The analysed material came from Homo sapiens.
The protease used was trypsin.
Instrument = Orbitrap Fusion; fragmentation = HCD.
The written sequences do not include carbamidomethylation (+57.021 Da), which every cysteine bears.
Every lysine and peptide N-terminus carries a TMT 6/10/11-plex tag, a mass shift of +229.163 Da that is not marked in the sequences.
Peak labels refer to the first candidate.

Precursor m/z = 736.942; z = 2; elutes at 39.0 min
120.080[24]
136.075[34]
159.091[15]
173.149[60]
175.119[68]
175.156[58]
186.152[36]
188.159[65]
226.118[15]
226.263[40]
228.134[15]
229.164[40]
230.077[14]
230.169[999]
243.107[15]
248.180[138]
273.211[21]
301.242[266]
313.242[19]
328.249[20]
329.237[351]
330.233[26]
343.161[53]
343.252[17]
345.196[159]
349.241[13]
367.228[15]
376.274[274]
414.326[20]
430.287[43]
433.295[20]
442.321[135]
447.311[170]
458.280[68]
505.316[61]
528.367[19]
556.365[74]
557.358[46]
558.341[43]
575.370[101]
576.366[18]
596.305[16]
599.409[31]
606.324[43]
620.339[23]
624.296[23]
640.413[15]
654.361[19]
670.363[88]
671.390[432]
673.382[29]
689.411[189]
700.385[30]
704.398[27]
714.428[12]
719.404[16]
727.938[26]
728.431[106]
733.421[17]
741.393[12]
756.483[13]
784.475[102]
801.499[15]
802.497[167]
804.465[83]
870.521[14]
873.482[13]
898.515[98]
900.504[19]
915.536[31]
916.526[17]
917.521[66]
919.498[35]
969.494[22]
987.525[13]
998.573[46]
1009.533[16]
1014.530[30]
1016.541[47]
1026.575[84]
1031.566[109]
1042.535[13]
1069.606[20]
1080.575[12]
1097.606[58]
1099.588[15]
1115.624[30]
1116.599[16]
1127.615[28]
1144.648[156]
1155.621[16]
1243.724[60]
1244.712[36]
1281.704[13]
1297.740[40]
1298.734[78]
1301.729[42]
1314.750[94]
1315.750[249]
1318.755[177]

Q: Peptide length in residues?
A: It has 9 residues.

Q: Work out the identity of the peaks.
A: 228.134 = internal LN; 230.077 = internal ND; 230.169 = cleaved tag; 243.107 = internal NQ; 301.242 = a1; 329.237 = b1; 343.161 = internal LND; 376.274 = y1; 414.326 = a2; 430.287 = y2-NH3; 442.321 = b2; 447.311 = y2; 528.367 = a3; 556.365 = b3; 557.358 = y3-H2O; 558.341 = y3-NH3; 575.370 = y3; 654.361 = b4-NH3; 671.390 = b4; 689.411 = y4; 727.938 = precursor-H2O²⁺; 728.431 = precursor-NH3²⁺; 756.483 = a5; 784.475 = b5; 802.497 = y5; 870.521 = a6; 898.515 = b6; 900.504 = y6-NH3; 917.521 = y6; 998.573 = a7; 1014.530 = y7-NH3; 1026.575 = b7; 1031.566 = y7; 1097.606 = b8; 1127.615 = y8-NH3; 1144.648 = y8

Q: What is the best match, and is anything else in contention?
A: VLNDINQAK [99%]